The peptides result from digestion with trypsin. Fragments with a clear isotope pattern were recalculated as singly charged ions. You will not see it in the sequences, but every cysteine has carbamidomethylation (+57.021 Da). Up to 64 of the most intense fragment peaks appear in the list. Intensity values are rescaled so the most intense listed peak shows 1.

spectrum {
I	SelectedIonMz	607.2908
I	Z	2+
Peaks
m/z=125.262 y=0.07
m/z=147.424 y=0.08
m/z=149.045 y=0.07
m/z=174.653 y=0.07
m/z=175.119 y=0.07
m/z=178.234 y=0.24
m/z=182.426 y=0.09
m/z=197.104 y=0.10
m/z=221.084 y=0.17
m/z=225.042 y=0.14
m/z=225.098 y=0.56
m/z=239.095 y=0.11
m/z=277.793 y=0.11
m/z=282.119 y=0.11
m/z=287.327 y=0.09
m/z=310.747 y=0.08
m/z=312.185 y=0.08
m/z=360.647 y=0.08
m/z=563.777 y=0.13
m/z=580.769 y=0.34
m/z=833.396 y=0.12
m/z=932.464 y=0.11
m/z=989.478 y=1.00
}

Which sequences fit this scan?
SHGVNNADMIR
Confidence: 99%

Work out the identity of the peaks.
- 175.119: y1
- 197.104: a2
- 225.098: b2
- 282.119: b3
- 563.777: y10^2
- 833.396: y7
- 932.464: y8
- 989.478: y9

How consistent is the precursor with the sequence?
The deviation from the calculated m/z of 607.2908 is +0.1 ppm.

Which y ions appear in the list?
y1, y7, y8, y9 and y10.

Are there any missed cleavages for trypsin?
The peptide contains none.

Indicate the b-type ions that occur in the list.
b2 and b3.